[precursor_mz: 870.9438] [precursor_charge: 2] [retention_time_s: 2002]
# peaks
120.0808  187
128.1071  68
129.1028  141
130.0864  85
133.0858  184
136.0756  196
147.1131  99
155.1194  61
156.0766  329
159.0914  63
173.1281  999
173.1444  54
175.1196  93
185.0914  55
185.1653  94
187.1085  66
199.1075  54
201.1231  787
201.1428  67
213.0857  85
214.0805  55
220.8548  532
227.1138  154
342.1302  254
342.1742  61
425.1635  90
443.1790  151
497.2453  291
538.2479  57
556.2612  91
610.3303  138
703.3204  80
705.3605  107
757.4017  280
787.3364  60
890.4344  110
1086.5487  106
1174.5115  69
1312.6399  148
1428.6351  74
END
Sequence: TVIDPEDTIFIGNVAH (confidence 99%)
Modifications: none | Elemental formula: C78H121N19O26 | Theoretical neutral mass: 1739.8730 Da | Backbone bonds with an ion: 8 of 15 | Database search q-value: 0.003 | Measured neutral mass: 1739.873 Da | Specificity: one end was not made by the enzyme | Order not shown by the fragments: T1-V2, I3-D4, P5-E6, D7-I9, G12-V14
Explained peaks: 120.08 imm(F), 156.08 y1, 173.13 a2, 185.09 int DP-CO, 201.12 b2, 213.09 int DP, 227.11 y2, 342.13 int DPE, 342.17 int GNVA, 443.18 int PEDT, 497.25 y5, 556.26 int PEDTI, 610.33 y6, 757.40 y7, 1086.55 y10, 1312.64 y12

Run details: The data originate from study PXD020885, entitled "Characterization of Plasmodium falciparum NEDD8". The sample originates from Saccharomyces cerevisiae. The study asks whether Plasmodium falciparum NEDD8 is a functional NEDD8 that conjugates to cullins. HA-tagged PfNEDD8 or yeast Rub1 was expressed in a Saccharomyces cerevisiae rub1 deletion strain, and anti-HA immunoprecipitates were analysed by mass spectrometry in three independent experiments. Immunoprecipitates from the wild type strain served as the negative control. The sample: strain: BY4741; material: anti-HA immunoprecipitate of cell lysate; genotype: rub1 deletion expressing HA-tagged P. falciparum NEDD8; treatment: anti-HA immunoprecipitation; medium: YPD; extract: in-gel tryptic digest. The peptides result from digestion with trypsin. How were the spectra acquired? On Q Exactive HF, using HCD.